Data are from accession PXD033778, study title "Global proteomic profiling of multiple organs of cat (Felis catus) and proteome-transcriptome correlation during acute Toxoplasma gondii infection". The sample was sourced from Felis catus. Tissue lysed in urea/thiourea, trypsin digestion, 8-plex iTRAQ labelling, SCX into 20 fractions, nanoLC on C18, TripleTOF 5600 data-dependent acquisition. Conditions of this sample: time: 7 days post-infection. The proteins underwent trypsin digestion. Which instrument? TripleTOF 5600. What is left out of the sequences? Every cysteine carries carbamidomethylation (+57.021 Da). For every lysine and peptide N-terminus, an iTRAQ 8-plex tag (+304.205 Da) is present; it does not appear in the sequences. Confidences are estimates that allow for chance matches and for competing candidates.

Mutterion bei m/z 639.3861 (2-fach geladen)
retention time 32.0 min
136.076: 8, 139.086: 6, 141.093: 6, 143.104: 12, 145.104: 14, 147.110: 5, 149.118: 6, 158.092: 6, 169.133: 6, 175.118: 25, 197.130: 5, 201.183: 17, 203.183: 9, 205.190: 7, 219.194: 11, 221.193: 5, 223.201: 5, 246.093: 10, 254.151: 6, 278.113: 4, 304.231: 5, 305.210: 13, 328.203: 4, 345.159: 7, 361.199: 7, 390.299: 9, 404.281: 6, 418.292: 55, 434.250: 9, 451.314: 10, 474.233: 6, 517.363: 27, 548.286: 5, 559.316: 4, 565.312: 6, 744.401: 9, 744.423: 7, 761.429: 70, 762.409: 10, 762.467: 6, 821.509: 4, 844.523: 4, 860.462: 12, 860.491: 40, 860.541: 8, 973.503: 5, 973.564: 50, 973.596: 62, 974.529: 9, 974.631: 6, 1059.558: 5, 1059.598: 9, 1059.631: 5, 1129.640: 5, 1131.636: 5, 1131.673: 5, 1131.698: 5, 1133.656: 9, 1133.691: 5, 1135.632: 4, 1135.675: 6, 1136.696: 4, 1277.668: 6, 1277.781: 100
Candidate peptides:
1. ESLVISGLR [0.55]
2. anything else [0.45]
Neutral mass: 1276.758 Da
Peak labels: 175.12 [y1], 844.52 [y8], 434.25 [b1], 158.09 [y1-NH3], 328.20 [y3-NH3], 1277.78 [p], 305.21 [cleaved tag]